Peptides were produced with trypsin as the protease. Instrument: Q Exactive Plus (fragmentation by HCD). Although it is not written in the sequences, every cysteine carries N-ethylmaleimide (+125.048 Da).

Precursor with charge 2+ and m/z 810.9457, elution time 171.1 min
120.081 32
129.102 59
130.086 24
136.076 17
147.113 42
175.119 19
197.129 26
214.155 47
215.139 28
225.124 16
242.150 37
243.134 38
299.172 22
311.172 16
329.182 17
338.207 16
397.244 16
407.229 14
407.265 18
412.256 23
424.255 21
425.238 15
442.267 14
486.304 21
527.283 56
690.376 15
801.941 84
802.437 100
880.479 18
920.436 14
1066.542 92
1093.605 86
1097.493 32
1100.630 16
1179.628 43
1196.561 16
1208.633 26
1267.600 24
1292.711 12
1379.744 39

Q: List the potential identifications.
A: QLSLLGETEKDFLK
Conf.: 99%

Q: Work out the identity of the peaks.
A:
147.113,y1
407.265,y3
880.479,y7
1066.542,y9
1179.628,y10
1292.711,y11
1379.744,y12
690.376,y12^2
242.150,b2
329.182,b3
442.267,b4
129.102,y1-H2O
130.086,y1-NH3
225.124,b2-NH3
311.172,b3-H2O
424.255,b4-H2O
425.238,b4-NH3
214.155,a2
801.941,parent-H2O^2
802.437,parent-NH3^2
120.081,imm(F)

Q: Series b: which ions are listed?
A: b2, b3 and b4.

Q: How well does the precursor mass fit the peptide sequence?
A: The m/z should be 810.9458 in theory, so the error is -0.1 ppm.

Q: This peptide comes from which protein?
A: ER membrane protein complex subunit 1 (EMC1, Q9VHY6), residues 549 to 562; number of other genes with the same peptide: 1.

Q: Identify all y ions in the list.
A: y1, y3, y7, y9, y10, y11 and y12.